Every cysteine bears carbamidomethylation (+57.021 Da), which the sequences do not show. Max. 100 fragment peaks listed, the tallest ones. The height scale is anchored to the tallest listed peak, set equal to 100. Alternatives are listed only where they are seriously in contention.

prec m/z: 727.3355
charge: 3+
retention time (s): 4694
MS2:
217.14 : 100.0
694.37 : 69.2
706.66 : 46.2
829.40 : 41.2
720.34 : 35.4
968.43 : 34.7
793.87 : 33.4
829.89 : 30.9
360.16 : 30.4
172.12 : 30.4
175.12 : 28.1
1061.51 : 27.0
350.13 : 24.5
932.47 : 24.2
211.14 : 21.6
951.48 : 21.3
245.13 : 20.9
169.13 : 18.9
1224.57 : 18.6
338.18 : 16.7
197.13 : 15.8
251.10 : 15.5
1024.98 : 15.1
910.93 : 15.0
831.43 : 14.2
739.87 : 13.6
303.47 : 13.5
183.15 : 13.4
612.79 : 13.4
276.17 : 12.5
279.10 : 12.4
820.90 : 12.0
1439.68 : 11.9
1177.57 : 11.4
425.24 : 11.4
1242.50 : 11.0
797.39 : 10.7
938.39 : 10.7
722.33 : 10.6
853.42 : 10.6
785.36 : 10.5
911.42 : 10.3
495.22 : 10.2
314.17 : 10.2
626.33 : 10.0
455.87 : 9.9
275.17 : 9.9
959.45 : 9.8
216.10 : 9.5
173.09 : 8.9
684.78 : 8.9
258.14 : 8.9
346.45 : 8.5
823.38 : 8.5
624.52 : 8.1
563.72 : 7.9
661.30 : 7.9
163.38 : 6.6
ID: MLDYAFSQYETHPMYKR
Assignment confidence: 99%
Modified residues: none; Elemental formula: C99H142N24O28S2; Theoretical neutral mass: 2178.9867 Da; Precursor mass error: -0.9 ppm; Intensity explained: 57%; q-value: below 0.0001; Species: Bacillus atrophaeus; Observed mass: 2178.985 Da; Order not shown by the fragments: S7-Q8, P13-K16
Fragment matches: 175.12 is y1; 694.37 is y5; 831.43 is y6; 932.47 is y7; 1061.51 is y8; 1224.57 is y9; 612.79 is y9^2; 1439.68 is y11; 720.34 is y11^2; 793.87 is y12^2; 829.40 is y13^2; 910.93 is y14^2; 968.43 is y15^2; 1024.98 is y16^2; 245.13 is b2; 360.16 is b3; 785.36 is y12-NH3^2; 959.45 is y15-H2O^2; 938.39 is b8-H2O; 217.14 is a2; 216.10 is internal-SQ; 251.10 is internal-DY-CO; 279.10 is internal-DY; 350.13 is internal-DYA

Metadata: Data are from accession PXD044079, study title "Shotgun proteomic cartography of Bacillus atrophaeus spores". In terms of species, the sample is from Bacillus atrophaeus ATCC 9372. The sample: strain: ATCC 9372; material: spores; extract: SDS-PAGE single band, trypsin digest. enzyme=trypsin. The data come from Q Exactive HF.